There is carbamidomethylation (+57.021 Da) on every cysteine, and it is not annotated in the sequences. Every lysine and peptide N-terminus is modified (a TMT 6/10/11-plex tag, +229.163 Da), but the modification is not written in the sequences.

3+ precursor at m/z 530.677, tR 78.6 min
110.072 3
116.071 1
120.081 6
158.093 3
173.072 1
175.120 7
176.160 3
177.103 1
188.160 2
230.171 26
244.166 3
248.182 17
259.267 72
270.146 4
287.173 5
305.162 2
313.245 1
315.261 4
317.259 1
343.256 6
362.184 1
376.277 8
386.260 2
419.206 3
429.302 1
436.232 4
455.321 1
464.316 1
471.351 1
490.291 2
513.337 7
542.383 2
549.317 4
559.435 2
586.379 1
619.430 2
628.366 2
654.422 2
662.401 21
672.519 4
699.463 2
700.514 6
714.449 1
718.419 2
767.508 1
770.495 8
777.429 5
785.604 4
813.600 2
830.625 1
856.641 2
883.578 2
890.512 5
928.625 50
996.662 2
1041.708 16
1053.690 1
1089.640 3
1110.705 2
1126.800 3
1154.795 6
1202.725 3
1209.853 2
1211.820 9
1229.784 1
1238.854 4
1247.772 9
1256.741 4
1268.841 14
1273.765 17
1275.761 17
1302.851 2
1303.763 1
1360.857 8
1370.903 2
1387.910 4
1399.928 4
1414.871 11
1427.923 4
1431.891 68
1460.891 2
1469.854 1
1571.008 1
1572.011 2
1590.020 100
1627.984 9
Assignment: LKIDLIGGFR (99%)
Modifications: only the fixed ones; Molecular formula: C69[13C]8H130N16[15N]2O17; Calculated mass: 1589.0070 Da; Share of listed intensity explained: 49%; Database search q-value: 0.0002; Protein match: Putative aminopeptidase YhfE (yhfE, O07603); Measured neutral mass: 1589.009 Da
What each peak is: precursor+ at 1590.020; b4+ at 928.625; cleaved tag at 230.171; y6+ at 662.401; b5+ at 1041.708; b8+ at 1268.841; b7+ at 1211.820; y9+ at 1247.772; y1+ at 175.120; immonium F at 120.081; b6+ at 1154.795; b2+ at 700.514; b1+ at 343.256; y7+ at 777.429; y8+ at 890.512; a1+ at 315.261; y4+ at 436.232; a3+ at 785.604; a2+ at 672.519; y5+ at 549.317; y4-NH3+ at 419.206; y1-NH3+ at 158.093; a6+ at 1126.800; y2-NH3+ at 305.162; b3+ at 813.600; internal-KIDL at 699.463; internal-KID at 586.379; y3-NH3+ at 362.184

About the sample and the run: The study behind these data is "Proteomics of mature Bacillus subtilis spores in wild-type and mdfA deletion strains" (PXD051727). The origin of the sample is Bacillus subtilis PY79. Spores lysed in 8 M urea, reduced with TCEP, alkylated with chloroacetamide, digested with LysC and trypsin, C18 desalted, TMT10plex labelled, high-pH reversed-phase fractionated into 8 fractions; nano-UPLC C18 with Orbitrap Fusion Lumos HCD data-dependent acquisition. Experimental condition: strain: PY79; material: mature spores; extract: high pH reversed-phase peptide fraction; fraction: 8. Digestion was done with trypsin.